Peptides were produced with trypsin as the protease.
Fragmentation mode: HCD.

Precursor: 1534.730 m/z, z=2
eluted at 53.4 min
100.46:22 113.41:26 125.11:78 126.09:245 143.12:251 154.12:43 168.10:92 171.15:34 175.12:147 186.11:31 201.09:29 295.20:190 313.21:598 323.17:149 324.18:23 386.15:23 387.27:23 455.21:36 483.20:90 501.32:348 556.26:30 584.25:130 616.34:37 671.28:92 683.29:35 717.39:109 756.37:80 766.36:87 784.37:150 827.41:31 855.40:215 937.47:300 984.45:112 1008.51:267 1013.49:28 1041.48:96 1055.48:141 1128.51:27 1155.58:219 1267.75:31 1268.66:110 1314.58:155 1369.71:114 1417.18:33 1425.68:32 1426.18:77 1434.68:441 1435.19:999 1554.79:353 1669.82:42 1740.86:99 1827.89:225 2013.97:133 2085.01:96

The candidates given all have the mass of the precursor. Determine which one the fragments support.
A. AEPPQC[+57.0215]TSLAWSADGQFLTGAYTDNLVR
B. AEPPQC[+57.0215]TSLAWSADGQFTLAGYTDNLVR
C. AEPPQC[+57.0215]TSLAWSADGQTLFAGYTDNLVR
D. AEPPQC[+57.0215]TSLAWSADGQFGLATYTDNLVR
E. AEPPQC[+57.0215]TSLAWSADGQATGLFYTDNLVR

Best fit: C
Matched b and y ions: 18 for A, 19 for B, 21 for C, 17 for D and 17 for E.

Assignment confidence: almost certain
Labelled peaks: 175.12 [y1] | 201.09 [b2] | 323.17 [int(PPQ)] | 386.15 [int(PQC[+57.0215])] | 387.27 [y3] | 483.20 [int(PPQC[+57.0215])] | 501.32 [y4] | 584.25 [int(PPQC[+57.0215]T)] | 616.34 [y5] | 671.28 [int(PPQC[+57.0215]TS)] | 683.29 [b6] | 717.39 [y6] | 937.47 [y8] | 984.45 [b9] | 1008.51 [y9] | 1055.48 [b10] | 1155.58 [y10] | 1268.66 [y11] | 1369.71 [y12] | 1425.68 [y26-H2O^2] | 1426.18 [y26-NH3^2] | 1434.68 [y26^2] | 1435.19 [y26^2 M+1] | 1554.79 [y14] | 1669.82 [y15] | 1740.86 [y16] | 1827.89 [y17] | 2013.97 [y18] | 2085.01 [y19]